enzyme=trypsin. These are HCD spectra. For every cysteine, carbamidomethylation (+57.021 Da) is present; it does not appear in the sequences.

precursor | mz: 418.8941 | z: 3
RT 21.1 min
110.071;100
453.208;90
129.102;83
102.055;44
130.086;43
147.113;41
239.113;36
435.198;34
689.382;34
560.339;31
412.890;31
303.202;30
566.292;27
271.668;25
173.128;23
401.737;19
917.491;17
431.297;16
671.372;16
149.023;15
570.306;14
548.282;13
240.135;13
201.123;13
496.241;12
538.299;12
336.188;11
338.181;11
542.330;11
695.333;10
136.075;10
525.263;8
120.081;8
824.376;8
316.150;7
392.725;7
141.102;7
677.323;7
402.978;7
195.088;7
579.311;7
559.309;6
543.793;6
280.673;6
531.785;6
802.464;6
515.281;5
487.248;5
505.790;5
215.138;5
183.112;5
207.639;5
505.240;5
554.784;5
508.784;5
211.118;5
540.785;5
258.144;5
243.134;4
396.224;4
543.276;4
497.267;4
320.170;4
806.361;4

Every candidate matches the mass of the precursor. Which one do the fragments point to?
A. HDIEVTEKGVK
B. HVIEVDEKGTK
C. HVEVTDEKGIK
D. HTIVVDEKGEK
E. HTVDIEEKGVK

E: HTVDIEEKGVK.

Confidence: confident
What each peak is:
imm. E: 102.06
imm. H: 110.07
y1-H2O: 129.10
y1-NH3: 130.09
y1: 147.11
int TV-CO: 173.13
int TV-H2O: 183.11
int TV: 201.12
y4-NH3++: 207.64
a2: 211.12
int IE-CO: 215.14
b2: 239.11
int EK-H2O: 240.14
int IE: 243.13
int EK: 258.14
y5-H2O++: 271.67
y5++: 280.67
y3: 303.20
int TVD: 316.15
b3-H2O: 320.17
y6-H2O++: 336.19
b3: 338.18
y7++: 401.74
prec-H2O+++: 412.89
y4: 431.30
b4-H2O: 435.20
b4: 453.21
b9-H2O++: 496.24
y9++: 508.78
a5: 538.30
y5-H2O: 542.33
b5-H2O: 548.28
b10++: 554.78
y10++: 559.31
y5: 560.34
b5: 566.29
y6-H2O: 671.37
b6-H2O: 677.32
y6: 689.38
b6: 695.33
y7: 802.46
b7-H2O: 806.36
b7: 824.38
y8: 917.49